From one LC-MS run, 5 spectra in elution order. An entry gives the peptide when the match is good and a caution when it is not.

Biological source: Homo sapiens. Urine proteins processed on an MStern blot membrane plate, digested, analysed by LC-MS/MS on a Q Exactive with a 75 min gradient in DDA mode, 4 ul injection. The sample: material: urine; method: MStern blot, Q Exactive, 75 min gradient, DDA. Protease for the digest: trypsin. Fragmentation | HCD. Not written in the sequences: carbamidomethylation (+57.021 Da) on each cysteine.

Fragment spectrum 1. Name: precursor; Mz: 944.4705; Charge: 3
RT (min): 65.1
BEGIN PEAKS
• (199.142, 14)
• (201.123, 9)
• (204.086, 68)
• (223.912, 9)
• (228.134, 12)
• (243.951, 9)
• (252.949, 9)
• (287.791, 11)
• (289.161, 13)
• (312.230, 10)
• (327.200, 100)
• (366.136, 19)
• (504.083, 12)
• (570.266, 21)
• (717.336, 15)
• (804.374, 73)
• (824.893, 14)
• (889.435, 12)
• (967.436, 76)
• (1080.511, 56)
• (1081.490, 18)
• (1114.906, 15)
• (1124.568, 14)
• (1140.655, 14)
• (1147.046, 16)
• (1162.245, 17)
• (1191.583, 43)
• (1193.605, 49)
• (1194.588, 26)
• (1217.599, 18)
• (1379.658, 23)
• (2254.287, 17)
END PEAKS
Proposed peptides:
* VVQVLATDLDEGPN(deam)GEIIYSFGSHNR 0.80
* VVQVLATDLDEGPNGEIIYSFGSHNR via the M+1 peak 0.05
The extra dalton could be deamidation or an isotope peak.
Ions assigned, taking the likeliest candidate:
* 289.161 = y2
* 570.266 = y5
* 717.336 = y6
* 804.374 = y7
* 967.436 = y8
* 1080.511 = y9
* 1193.605 = y10
* 1379.658 = y12
* 824.893 = y15^2
* 199.142 = b2
* 327.200 = b3
* 228.134 = internal VQ

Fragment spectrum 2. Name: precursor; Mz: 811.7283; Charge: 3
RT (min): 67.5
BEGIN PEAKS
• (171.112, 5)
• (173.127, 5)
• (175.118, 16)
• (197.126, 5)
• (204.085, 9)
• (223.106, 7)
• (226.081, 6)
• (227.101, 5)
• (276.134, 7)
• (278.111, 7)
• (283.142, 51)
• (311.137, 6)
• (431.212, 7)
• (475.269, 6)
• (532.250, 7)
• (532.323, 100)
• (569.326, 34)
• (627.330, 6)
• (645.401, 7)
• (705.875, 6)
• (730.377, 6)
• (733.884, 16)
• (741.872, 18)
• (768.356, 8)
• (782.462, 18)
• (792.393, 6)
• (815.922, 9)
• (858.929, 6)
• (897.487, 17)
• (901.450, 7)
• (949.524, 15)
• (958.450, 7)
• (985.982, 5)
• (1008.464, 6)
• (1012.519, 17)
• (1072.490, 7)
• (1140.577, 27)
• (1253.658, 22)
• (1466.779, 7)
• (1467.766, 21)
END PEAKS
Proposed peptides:
* YFQNYSYGGVIQDDHIPFLR via the M+1 peak 0.90
Residues the ladder does not order: Y1-F2, Q3-Y5, S6-Y7, G8-V10, P17-L19
Ions assigned:
* 175.118 = y1
* 532.323 = y4
* 645.401 = y5
* 782.462 = y6
* 897.487 = y7
* 1012.519 = y8
* 1140.577 = y9
* 1253.658 = y10
* 627.330 = y10^2
* 1466.779 = y13
* 733.884 = y13^2
* 858.929 = y15^2
* 311.137 = b2
* 283.142 = a2
* 276.134 = internal FQ
* 278.111 = internal NY

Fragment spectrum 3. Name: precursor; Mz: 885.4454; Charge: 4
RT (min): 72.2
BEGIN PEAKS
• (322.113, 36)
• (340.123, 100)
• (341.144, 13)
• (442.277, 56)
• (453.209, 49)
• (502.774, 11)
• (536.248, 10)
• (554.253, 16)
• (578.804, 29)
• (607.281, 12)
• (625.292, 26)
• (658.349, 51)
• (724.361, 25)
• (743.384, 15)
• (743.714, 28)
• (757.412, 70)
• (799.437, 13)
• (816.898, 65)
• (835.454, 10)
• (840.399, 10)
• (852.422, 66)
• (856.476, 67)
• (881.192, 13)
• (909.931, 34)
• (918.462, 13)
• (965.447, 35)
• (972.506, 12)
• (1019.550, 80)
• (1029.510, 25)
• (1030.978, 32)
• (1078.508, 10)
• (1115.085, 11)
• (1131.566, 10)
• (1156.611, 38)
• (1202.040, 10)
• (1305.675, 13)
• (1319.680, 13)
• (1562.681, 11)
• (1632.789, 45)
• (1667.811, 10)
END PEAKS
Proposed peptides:
* DSHLTAVGKLLDNLNQDAPDTYHYVVSEPLGR via the M+1 peak 0.65
* DSHLTAVGKLLDN(deam)LNQDAPDTYHYVVSEPLGR 0.20
* none of these 0.15
The extra dalton could be deamidation or an isotope peak.
Ions assigned, taking the likeliest candidate:
* 442.277 = y4
* 658.349 = y6
* 757.412 = y7
* 856.476 = y8
* 1019.550 = y9
* 1156.611 = y10
* 578.804 = y10^2
* 1319.680 = y11
* 1632.789 = y14
* 816.898 = y14^2
* 852.422 = y15^2
* 909.931 = y16^2
* 1030.978 = y18^2
* 1202.040 = y21^2
* 340.123 = b3
* 453.209 = b4
* 554.253 = b5
* 625.292 = b6
* 724.361 = b7
* 840.399 = b23^3
* 965.447 = y17-17^2
* 1078.508 = y19-18^2
* 322.113 = b3-18
* 536.248 = b5-18
* 607.281 = b6-18
* 502.774 = b10-18^2

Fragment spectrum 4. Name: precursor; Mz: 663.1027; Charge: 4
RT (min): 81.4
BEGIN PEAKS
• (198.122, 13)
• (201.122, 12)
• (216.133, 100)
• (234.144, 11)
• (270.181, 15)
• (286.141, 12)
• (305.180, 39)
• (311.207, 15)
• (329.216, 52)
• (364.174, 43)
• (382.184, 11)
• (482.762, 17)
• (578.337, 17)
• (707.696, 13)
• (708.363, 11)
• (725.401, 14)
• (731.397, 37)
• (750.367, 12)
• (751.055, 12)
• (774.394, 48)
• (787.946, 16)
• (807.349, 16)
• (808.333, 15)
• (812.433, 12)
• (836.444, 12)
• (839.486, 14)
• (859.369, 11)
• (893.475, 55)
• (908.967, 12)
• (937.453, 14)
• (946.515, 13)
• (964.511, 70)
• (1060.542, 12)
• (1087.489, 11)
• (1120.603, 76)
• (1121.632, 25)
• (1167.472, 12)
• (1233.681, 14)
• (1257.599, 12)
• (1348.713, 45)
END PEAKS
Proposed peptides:
* SKIAEYMNHLIDIGVAGFRIDASK via the M+1 peak 0.90
Residues the ladder does not order: S1-K2, Y6-N8, G14-V15, F18-D21, S23-K24
Ions assigned:
* 234.144 = y2
* 305.180 = y3
* 836.444 = y7
* 893.475 = y8
* 964.511 = y9
* 482.762 = y9^2
* 1120.603 = y11
* 1233.681 = y12
* 1348.713 = y13
* 731.397 = y14^2
* 787.946 = y15^2
* 1060.542 = y19^2
* 750.367 = y20^3
* 216.133 = b2
* 329.216 = b3
* 937.453 = b8
* 946.515 = y9-18
* 198.122 = b2-18
* 311.207 = b3-18
* 270.181 = internal IGV

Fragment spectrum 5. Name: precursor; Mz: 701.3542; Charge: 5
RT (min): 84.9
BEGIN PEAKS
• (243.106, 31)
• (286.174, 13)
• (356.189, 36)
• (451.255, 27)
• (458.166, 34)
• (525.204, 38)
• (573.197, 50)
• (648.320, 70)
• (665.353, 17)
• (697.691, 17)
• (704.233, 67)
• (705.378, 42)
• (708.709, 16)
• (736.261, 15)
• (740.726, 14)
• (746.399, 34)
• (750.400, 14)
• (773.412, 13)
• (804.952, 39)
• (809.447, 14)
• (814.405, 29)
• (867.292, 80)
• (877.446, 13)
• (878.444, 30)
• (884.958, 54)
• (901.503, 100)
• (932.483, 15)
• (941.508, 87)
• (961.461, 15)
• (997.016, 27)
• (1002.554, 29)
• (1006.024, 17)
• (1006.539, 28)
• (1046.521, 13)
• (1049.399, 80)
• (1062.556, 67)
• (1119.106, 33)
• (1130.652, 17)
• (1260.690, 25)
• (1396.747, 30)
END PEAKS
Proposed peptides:
* MPCAEDYLSVVLNQLCVLHEKTPVSDRVTK via the M+1 peak 0.80
* MPCAEDYLSVVLNQ(deam)LCVLHEKTPVSDRVTK 0.05
The extra dalton could be deamidation or an isotope peak.
Ions assigned, taking the likeliest candidate:
* 705.378 = y6
* 901.503 = y8
* 451.255 = y8^2
* 1002.554 = y9
* 1130.652 = y10
* 1396.747 = y12
* 804.952 = y14^2
* 884.958 = y15^2
* 941.508 = y16^2
* 1062.556 = y18^2
* 708.709 = y18^3
* 1119.106 = y19^2
* 746.399 = y19^3
* 704.233 = b6
* 867.292 = b7
* 997.016 = y17-17^2
* 1049.399 = b9-18
* 243.106 = internal NQ
* 286.174 = internal SVV
* 356.189 = internal LNQ
* 458.166 = internal PCAE
* 573.197 = internal PCAED
* 736.261 = internal PCAEDY